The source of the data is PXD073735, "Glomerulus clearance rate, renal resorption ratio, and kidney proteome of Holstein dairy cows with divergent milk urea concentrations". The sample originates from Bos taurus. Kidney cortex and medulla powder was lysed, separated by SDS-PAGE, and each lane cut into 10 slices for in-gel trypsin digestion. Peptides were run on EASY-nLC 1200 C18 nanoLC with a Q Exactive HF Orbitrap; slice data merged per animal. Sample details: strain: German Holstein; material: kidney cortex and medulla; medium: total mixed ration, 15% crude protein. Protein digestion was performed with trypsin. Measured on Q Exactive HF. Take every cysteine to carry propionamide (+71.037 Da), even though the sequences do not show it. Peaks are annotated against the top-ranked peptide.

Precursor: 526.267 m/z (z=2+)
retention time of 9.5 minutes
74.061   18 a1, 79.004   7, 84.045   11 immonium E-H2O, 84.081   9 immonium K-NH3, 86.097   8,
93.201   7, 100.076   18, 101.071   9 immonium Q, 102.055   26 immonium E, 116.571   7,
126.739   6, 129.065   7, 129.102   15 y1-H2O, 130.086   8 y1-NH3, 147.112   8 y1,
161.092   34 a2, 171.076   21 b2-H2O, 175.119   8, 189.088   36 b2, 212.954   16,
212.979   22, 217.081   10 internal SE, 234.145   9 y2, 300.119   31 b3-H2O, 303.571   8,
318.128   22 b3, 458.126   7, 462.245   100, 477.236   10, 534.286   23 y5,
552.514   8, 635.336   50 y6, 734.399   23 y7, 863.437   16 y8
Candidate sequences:
1. TSEVTATQSK - firm
Modifications: none; Theoretical neutral mass: 1050.5193 Da; Bond coverage: 6 of 9; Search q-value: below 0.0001; Protein: Delta(14)-sterol reductase LBR (LBR, A0AAA9TNW6); Protein positions: 220-229; Protein's organism: Bos taurus; Neutral mass: 1050.519 Da; Order not fixed by the main ion series: T1-S2, A6-Q8